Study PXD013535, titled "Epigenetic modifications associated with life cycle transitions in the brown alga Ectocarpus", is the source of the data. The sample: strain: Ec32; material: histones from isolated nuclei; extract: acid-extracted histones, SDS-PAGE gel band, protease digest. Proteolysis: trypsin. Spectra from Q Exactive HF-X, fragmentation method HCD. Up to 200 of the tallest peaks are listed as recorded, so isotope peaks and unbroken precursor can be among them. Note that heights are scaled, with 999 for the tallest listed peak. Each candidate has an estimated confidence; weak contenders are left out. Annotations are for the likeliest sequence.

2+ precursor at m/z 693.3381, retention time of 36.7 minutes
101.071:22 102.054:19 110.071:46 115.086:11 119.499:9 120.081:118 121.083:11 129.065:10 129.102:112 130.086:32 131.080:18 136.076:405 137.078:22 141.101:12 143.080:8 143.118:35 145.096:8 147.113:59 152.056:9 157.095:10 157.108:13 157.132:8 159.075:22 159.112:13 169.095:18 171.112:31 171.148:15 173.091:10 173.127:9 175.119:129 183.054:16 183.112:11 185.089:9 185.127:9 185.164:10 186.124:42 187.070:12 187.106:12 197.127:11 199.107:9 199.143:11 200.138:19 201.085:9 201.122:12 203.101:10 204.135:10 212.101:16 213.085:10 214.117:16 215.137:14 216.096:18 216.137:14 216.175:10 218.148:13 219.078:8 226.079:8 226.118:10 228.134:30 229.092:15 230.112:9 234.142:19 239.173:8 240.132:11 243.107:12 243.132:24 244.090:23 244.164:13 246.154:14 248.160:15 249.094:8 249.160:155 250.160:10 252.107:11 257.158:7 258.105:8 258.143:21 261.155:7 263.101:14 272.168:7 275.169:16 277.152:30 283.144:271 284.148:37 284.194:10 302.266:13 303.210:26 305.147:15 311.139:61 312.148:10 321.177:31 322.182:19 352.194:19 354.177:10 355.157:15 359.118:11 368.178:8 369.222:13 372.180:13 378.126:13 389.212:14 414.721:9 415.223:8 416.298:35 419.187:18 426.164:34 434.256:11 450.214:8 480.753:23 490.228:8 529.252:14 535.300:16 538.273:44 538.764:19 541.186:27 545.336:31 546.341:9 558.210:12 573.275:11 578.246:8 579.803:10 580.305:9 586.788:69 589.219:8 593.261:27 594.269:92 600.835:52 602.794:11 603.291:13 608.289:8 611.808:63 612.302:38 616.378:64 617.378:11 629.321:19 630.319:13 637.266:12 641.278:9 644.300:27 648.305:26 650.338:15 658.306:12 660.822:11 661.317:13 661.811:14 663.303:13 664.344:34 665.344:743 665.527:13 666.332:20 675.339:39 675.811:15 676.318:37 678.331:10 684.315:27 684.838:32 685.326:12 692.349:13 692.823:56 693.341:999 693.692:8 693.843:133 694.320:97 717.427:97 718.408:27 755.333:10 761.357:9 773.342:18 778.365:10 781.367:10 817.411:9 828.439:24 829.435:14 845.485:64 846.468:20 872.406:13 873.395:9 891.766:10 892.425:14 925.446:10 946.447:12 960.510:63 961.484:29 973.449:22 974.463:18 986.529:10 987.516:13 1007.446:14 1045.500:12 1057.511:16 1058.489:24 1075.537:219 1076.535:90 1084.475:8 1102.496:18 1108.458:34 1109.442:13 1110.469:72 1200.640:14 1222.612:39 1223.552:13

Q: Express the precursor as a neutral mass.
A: Taking the proton mass 1.00728 off the m/z and then multiplying by 2 gives 1384.662 Da.

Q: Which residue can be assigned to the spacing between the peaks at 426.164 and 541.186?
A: Gap 115.022: aspartate (D), residue mass 115.027.

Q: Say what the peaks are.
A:
y1	175.12
y2	303.21
y3	416.30
y4	545.34
y5	616.38
y6	717.43
y7	845.49
y8	960.51
y8 2+	480.75
y9	1075.54
y9 2+	538.27
y10	1222.61
y10 2+	611.81
b2	311.14
b3	426.16
b4	541.19
y1-H2O	157.11
y10-H2O 2+	602.79
y10-NH3 2+	603.29
a2	283.14
prec 2+	693.34
int. DDQ	359.12
int. FDD	378.13
imm. Q	101.07
imm. E	102.05
imm. F	120.08
imm. Y	136.08
imm. F 13C	121.08
imm. Y 13C	137.08
a2 13C	284.15
y4 13C	546.34
y5 13C	617.38
prec 2+ 13C	693.84
y9 13C	1076.54

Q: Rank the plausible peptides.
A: YFDDQTAEIKR [very high, 99%]